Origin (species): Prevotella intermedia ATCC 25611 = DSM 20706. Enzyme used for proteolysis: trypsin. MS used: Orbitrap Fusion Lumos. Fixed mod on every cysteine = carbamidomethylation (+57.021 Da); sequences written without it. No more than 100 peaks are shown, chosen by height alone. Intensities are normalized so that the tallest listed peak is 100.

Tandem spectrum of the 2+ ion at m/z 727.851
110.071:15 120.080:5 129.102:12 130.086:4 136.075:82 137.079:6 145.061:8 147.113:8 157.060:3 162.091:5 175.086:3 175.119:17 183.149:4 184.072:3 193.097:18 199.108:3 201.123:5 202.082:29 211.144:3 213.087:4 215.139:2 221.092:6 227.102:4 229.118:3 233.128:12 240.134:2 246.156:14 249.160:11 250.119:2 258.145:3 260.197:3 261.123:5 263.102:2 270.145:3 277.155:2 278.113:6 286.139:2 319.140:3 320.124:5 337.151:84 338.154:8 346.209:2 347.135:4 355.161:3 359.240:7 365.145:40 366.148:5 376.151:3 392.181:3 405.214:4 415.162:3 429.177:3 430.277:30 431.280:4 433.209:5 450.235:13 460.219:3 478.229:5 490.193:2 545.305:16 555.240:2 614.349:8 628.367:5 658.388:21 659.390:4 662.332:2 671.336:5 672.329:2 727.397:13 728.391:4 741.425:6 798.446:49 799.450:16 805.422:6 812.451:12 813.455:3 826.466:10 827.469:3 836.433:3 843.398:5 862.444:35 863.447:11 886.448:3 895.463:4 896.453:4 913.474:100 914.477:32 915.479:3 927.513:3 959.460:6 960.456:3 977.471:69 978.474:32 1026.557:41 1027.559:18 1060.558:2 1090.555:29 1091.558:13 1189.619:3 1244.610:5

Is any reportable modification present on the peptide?
Modified: yes (deamidation on N6 and oxidation on M8).

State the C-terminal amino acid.
Arginine (R).

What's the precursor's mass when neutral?
Taking the proton mass 1.00728 off the m/z and then multiplying by 2 gives 1453.687 Da.

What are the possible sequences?
1) SGGYIN(+0.98)GM(+15.99)LDAIAR, confident

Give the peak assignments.
913.474	y9-CH4SO
337.151	a4
136.075	immonium Y
977.471	y9
798.446	y8-CH4SO
1026.557	y10-CH4SO
365.145	b4
862.444	y8
914.477	y9-CH4SO 13C
978.474	y9 13C
430.277	y4
202.082	b3
1090.555	y10
658.388	y6
193.097	GY-CO internal
1027.559	y10-CH4SO 13C
175.119	y1
799.450	y8-CH4SO 13C
545.305	y5
246.156	y2
450.235	a5
1091.558	y10 13C
863.447	y8 13C
249.160	YI-CO internal
338.154	a4 13C
145.061	b2
359.240	y3
741.425	y7-CH4SO
959.460	y9-H2O
278.113	GGY internal
805.422	y7
137.079	immonium Y 13C
221.092	GY internal
366.148	b4 13C
201.123	IN(+0.98)-CO internal
478.229	b5
431.280	y4 13C
659.390	y6 13C
347.135	b4-H2O
229.118	IN(+0.98) internal
392.181	YIN(+0.98) internal
915.479	y9-CH4SO 13C2
184.072	b3-H2O
376.151	M(+15.99)LD internal
960.456	y9-H2O 13C
1189.619	y11-CH4SO
460.219	b5-H2O
277.155	YI internal
286.139	IN(+0.98)G internal